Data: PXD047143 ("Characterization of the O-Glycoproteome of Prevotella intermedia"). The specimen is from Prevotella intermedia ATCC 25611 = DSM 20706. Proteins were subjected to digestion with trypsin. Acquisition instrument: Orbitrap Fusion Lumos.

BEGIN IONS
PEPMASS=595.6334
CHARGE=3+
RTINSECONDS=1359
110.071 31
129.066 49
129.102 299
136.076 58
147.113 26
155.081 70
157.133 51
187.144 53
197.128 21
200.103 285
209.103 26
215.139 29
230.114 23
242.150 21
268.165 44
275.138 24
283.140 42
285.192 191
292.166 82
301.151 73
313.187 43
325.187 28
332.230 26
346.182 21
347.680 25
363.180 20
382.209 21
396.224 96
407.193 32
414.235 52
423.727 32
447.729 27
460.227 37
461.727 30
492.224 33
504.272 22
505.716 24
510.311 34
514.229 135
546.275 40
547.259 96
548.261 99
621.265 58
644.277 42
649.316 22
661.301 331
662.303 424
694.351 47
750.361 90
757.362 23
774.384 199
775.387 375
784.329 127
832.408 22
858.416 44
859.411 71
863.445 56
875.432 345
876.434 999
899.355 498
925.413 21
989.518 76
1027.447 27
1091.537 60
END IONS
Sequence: HADKELPMITDSDGKK (90%)
PTMs: none; Formula: C75H125N21O27S; Explained intensity: 20%; Bonds covered: 7 of 15; Observed mass: 1783.878 Da
What each peak is: 147.113 -> y1+ | 332.230 -> y3+ | 649.316 -> y6+ | 750.361 -> y7+ | 863.445 -> y8+ | 1091.537 -> y10+ | 546.275 -> y10++ | 209.103 -> b2+ | 694.351 -> b6+ | 347.680 -> b6++ | 461.727 -> b8++ | 129.102 -> y1-H2O+ | 774.384 -> b7-NH3+ | 661.301 -> b12-NH3++ | 110.071 -> imm. H
Likely interfering peptide: AGAITINSNNGR, charge 2, m/z 594.31; its peaks: 129.066 -> b2+ | 200.103 -> b3+ | 313.187 -> b4+ | 346.182 -> y3+ | 414.235 -> b5+ | 460.227 -> y4+ | 547.259 -> y5+ | 875.432 -> y8+